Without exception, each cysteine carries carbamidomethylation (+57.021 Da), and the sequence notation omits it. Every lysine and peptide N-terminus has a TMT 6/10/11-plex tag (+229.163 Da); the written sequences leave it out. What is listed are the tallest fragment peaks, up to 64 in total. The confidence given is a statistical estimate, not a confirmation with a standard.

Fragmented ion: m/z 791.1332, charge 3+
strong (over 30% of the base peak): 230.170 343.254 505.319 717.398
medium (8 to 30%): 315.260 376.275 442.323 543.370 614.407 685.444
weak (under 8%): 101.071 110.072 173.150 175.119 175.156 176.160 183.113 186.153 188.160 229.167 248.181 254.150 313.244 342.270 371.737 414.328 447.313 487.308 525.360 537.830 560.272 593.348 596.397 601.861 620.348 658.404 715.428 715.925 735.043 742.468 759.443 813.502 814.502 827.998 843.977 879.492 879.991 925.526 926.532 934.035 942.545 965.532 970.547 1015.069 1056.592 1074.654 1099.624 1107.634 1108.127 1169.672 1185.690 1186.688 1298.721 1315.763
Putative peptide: IVTAAGAENIQKPDEK (99%)
Modifications: only the fixed ones; Chemical formula: C96[13C]12H182N23[15N]3O32; Mass error: +2.1 ppm; Share of listed intensity explained: 82%; Observed mass: 2370.378 Da; Order not fixed by the main ion series: none
Peak identities: 101.071 is immonium Q | 230.170 is tag ion | 315.260 is a1 | 343.254 is b1 | 376.275 is y1 | 414.328 is a2 | 442.323 is b2 | 487.308 is y2-H2O | 505.319 is y2 | 525.360 is b3-H2O | 537.830 is y5(2+) | 543.370 is b3 | 593.348 is y6-NH3(2+) | 596.397 is b4-H2O | 601.861 is y6(2+) | 614.407 is b4 | 620.348 is y3 | 658.404 is y7(2+) | 685.444 is b5 | 715.428 is y8(2+) | 717.398 is y4 | 742.468 is b6 | 813.502 is b7 | 827.998 is b12(2+) | 843.977 is y11(2+) | 879.492 is y12(2+) | 879.991 is y12(2+) 13C | 925.526 is b14-NH3(2+) | 934.035 is b14(2+) | 942.545 is b8 | 965.532 is y14(2+) | 1015.069 is y15(2+) | 1056.592 is b9 | 1074.654 is y5 | 1169.672 is b10 | 1185.690 is y6-NH3

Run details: Organism of origin: Mus musculus. Recorded for this sample: strain: C57BL/6 background; material: tibialis anterior muscle; health: mixed: healthy and Duchenne muscular dystrophy models; multiplexed genotypes: wild type, mdx, mdx52 (3 mice each); fraction: IEF fraction 66. Peptides were generated by digestion with trypsin. How were the spectra acquired? On Q Exactive, using HCD.